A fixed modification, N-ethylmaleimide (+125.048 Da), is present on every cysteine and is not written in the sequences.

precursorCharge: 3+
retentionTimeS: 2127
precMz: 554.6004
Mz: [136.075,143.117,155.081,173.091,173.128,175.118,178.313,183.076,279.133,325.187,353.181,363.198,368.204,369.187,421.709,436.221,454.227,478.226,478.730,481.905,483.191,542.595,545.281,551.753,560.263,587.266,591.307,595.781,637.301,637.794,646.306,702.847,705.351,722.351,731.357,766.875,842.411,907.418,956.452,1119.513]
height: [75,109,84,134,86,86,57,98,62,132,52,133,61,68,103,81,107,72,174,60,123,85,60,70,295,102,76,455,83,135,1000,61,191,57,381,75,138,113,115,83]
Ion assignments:
- 136.075: imm. Y
- 173.091: a(2)
- 175.118: y(1)
- 183.076: b(2)-H2O
- 353.181: y(6)(2+)
- 363.198: y(3)
- 421.709: y(7)(2+)
- 454.227: b(5)-H2O
- 478.226: y(4)
- 478.730: y(8)(2+)
- 551.753: y(9)-NH3(2+)
- 560.263: y(9)(2+)
- 587.266: y(10)-NH3(2+)
- 591.307: y(5)
- 595.781: y(10)(2+)
- 637.301: y(11)-H2O(2+)
- 637.794: y(11)-NH3(2+)
- 646.306: y(11)(2+)
- 702.847: y(12)(2+)
- 705.351: y(6)
- 722.351: y(13)-H2O(2+)
- 731.357: y(13)(2+)
- 766.875: y(14)(2+)
- 842.411: y(7)
- 956.452: y(8)
- 1119.513: y(9)
Candidates:
- EAGLTAYNHNLDTSR (high)
PTMs: none
Chemical formula: C69H108N22O26
Error: -0.7 ppm
Share of listed intensity explained: 79%
Order taken from the database: T13-S14

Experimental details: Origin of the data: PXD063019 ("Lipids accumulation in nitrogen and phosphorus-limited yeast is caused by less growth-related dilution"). Species in the dataset: Yarrowia lipolytica and Rhodotorula toruloides. Experimental condition: strain: IFO0880; material: cells; method: label-free data-dependent acquisition, Orbitrap Fusion Lumos. The protease used was trypsin. The technique used to fragment the peptides was HCD.